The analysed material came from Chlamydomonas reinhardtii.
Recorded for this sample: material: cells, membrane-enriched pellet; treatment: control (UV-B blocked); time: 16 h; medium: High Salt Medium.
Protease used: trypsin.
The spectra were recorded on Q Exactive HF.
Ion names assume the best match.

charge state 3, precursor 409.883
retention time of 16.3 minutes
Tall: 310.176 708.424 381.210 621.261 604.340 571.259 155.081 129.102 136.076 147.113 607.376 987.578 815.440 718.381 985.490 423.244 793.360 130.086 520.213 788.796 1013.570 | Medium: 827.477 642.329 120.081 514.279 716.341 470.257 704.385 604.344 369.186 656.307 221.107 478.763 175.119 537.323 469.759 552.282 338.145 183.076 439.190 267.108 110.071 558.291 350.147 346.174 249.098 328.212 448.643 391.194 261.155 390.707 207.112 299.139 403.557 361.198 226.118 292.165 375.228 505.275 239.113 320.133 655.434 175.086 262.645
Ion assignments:
147.11,y1
310.18,y2
381.21,y3
607.38,y5
708.42,y6
423.24,y7^2
478.76,y8^2
514.28,y9^2
520.21,b5
621.26,b6
129.10,y1-H2O
130.09,y1-NH3
292.17,y2-H2O
827.48,y7-H2O
469.76,y8-H2O^2
470.26,y8-NH3^2
505.28,y9-H2O^2
183.08,b2-H2O
716.34,b7-H2O
239.11,internal HT
249.10,internal E(-h2o)H
320.13,internal AE(-h2o)H
350.15,internal E(-h2o)HT
110.07,imm(H)
136.08,imm(Y)
Candidate: EAAE(-h2o)HTLLAYK (prob. 0.85)
Monoisotopic mass: 1226.6295 Da | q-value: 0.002 | Order not fixed by the main ion series: E1-A2